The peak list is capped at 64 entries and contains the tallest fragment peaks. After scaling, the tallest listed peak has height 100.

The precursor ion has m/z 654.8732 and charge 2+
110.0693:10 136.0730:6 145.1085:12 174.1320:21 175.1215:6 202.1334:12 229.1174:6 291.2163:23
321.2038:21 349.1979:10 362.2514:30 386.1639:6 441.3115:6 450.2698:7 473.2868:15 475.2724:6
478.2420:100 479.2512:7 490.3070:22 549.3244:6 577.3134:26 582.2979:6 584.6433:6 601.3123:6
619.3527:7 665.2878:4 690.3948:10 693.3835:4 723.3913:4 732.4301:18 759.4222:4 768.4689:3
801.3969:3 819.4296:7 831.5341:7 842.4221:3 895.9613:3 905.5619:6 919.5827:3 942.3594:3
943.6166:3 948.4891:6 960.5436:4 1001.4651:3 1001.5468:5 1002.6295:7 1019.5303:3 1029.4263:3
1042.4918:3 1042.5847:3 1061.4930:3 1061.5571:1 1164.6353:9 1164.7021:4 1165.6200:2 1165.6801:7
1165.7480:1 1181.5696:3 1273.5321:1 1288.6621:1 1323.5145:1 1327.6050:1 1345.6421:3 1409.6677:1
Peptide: [+144.1021]-GFEVIEQAK[+144.1021] (99%)
Mods: an iTRAQ 4-plex tag on the N-terminus and an iTRAQ 4-plex tag on K9; Elemental formula: C54[13C]6H97N13[15N]2O17; Cleavages seen: 8 of 8; Precursor neutral mass: 1307.732 Da; Stretches of unproven order: none
Assigned peaks:
110.0693:10[unassigned] 136.0730:6[unassigned] 145.1085:12[whole tag] 174.1320:21[unassigned] 175.1215:6[unassigned] 202.1334:12[b1] 229.1174:6[int EV] 291.2163:23[y1]
321.2038:21[a2] 349.1979:10[b2] 362.2514:30[y2] 386.1639:6[unassigned] 441.3115:6[unassigned] 450.2698:7[unassigned] 473.2868:15[y3-NH3] 475.2724:6[unassigned]
478.2420:100[b3] 479.2512:7[unassigned] 490.3070:22[y3] 549.3244:6[unassigned] 577.3134:26[b4] 582.2979:6[unassigned] 584.6433:6[unassigned] 601.3123:6[unassigned]
619.3527:7[y4] 665.2878:4[unassigned] 690.3948:10[b5] 693.3835:4[unassigned] 723.3913:4[unassigned] 732.4301:18[y5] 759.4222:4[unassigned] 768.4689:3[unassigned]
801.3969:3[unassigned] 819.4296:7[b6] 831.5341:7[unassigned] 842.4221:3[unassigned] 895.9613:3[unassigned] 905.5619:6[unassigned] 919.5827:3[unassigned] 942.3594:3[unassigned]
943.6166:3[unassigned] 948.4891:6[unassigned] 960.5436:4[y7] 1001.4651:3[unassigned] 1001.5468:5[unassigned] 1002.6295:7[unassigned] 1019.5303:3[unassigned] 1029.4263:3[unassigned]
1042.4918:3[unassigned] 1042.5847:3[unassigned] 1061.4930:3[unassigned] 1061.5571:1[unassigned] 1164.6353:9[unassigned] 1164.7021:4[unassigned] 1165.6200:2[unassigned] 1165.6801:7[unassigned]
1165.7480:1[unassigned] 1181.5696:3[unassigned] 1273.5321:1[unassigned] 1288.6621:1[unassigned] 1323.5145:1[unassigned] 1327.6050:1[unassigned] 1345.6421:3[unassigned] 1409.6677:1[unassigned]

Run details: The sample is from Corchorus olitorius. ECM proteins extracted with CaCl2 buffer from seedlings, acetone washed, trypsin digested, iTRAQ 4-plex labelled, pooled, SCX fractionated into 8 fractions, nanoLC-MS/MS on TripleTOF 6600 in IDA mode. Sample details: run type: fraction series; material: seedling extracellular matrix; extract: CaCl2-extracted cell wall proteins; itraq mix: uninfected control (114), Macrophomina phaseolina infected 24 h (115), 48 h (116), 96 h (117); fraction: SCX fraction 1. Protein cleavage by trypsin. The peptides were measured on TripleTOF 6600.